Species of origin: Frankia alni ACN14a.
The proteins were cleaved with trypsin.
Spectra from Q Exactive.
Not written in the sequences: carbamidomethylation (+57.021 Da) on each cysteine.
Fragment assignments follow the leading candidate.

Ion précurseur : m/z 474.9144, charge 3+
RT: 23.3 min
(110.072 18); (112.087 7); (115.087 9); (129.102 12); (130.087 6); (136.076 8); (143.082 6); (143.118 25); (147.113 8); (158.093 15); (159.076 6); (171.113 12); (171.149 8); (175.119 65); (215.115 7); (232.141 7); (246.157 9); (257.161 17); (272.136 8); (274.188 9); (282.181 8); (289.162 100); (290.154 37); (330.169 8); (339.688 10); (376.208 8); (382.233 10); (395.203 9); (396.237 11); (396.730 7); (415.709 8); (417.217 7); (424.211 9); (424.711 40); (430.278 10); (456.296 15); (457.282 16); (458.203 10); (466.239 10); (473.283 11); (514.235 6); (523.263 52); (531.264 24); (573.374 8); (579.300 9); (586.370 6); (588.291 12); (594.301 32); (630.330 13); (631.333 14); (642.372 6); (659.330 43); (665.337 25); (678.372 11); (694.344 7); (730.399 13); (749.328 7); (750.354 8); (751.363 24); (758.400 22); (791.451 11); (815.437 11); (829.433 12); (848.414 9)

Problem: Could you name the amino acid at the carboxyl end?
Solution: The residue is arginine (R).

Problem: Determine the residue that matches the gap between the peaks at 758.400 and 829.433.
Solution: The gap amounts to 71.033; the matching residue is alanine (A) at residue mass 71.037.

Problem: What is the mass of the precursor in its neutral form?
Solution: In daltons, 1421.721, from (m/z − 1.00728) × 3.

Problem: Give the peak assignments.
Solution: 112.087 (R-NH3 immonium); 136.076 (Y immonium); 158.093 (y1-NH3+); 175.119 (y1+); 215.115 (y2-NH3+); 232.141 (y2+); 330.169 (b6++); 395.203 (y3+); 466.239 (y4+); 523.263 (y5+); 588.291 (b5+); 594.301 (y6+); 631.333 (a6+); 659.330 (b6+); 665.337 (y7+); 730.399 (a7+); 758.400 (b7+); 829.433 (b8+)

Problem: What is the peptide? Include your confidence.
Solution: TRVCAAVAAGAYGR [0.99]
Further peaks fit a co-eluting peptide: HGRIDVLVNNAGR (3+), giving 531.264 (y5+); 579.300 (b5+); 630.330 (y6+); 678.372 (b6+); 791.451 (b7+)